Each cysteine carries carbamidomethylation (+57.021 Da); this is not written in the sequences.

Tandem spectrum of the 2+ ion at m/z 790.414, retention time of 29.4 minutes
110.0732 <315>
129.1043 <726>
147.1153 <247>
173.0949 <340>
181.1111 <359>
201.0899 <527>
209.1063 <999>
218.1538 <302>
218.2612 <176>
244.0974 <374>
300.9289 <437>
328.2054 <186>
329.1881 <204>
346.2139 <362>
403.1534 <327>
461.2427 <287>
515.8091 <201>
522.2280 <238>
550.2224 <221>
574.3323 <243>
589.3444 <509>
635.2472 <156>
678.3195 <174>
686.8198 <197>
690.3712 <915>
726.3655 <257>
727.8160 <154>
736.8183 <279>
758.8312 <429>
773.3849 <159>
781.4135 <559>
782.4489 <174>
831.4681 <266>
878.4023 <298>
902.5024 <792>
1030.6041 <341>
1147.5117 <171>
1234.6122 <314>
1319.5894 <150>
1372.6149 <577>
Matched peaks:
| m/z | ion |
|---|---|
| 129.10 | y1-H2O |
| 147.12 | y1 |
| 173.09 | a2 |
| 201.09 | b2 |
| 218.15 | y2 |
| 244.10 | internal-DQ |
| 328.21 | y3-H2O |
| 329.19 | y3-NH3 |
| 346.21 | y3 |
| 403.15 | b4 |
| 461.24 | y4 |
| 515.81 | y9(2+) |
| 522.23 | a5 |
| 550.22 | b5 |
| 574.33 | y5 |
| 589.34 | y10(2+) |
| 678.32 | b6 |
| 690.37 | y12(2+) |
| 781.41 | precursor-H2O(2+) |
| 831.47 | y7 |
| 878.40 | b8 |
| 902.50 | y8 |
| 1030.60 | y9 |
| 1234.61 | b11 |
Peptide: AESDFKAEKLDQAK
Certainty: 0.99
Molecular formula: C68H110N18O25; Monoisotopic mass: 1578.7890 Da; Share of listed intensity explained: 64%; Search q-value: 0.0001; Order taken from the database: A1-E2, S3-D4

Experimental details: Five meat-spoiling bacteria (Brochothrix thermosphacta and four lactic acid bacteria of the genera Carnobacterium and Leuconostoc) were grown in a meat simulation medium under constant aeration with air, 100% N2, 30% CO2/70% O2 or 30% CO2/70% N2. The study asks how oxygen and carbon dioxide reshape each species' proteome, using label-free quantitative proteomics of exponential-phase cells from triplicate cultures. Recorded for this sample: material: bacterial cells; medium: meat simulation medium; time: exponential growth phase. Protein cleavage by trypsin. Data were collected with HCD fragmentation on Q Exactive HF-X.